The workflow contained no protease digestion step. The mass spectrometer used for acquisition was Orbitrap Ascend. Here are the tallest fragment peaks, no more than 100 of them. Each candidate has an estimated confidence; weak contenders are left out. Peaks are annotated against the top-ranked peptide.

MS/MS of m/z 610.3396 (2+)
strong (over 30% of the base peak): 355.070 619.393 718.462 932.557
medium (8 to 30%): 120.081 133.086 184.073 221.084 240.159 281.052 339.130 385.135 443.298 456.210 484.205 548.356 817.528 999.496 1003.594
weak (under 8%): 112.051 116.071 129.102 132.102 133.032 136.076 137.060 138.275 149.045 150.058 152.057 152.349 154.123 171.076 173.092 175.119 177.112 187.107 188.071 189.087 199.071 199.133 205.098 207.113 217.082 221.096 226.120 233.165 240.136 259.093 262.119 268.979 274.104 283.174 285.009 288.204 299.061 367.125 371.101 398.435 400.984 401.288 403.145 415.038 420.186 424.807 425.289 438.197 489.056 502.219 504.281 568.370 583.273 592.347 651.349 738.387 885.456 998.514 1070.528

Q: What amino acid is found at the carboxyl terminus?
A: Arginine, R.

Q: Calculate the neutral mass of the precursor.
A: It is 1218.665 Da, since (m/z − 1.00728) × 2 gives that value.

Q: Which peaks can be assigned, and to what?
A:
immonium F 120.081
y1 175.119
a2 189.087
b2-H2O 199.071
b2 217.082
SAD internal 274.104
y2 288.204
b4-H2O 385.135
y3 401.288
b4 403.145
b5-H2O 484.205
b5 502.219
y4 548.356
b6-H2O 583.273
y5 619.393
y6 718.462
y7 817.528
y8 932.557
y9 1003.594

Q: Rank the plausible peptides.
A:
* ESADVVAFILR (0.99)

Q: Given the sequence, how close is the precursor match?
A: Theoretical m/z 610.3377; mass error +3.1 ppm.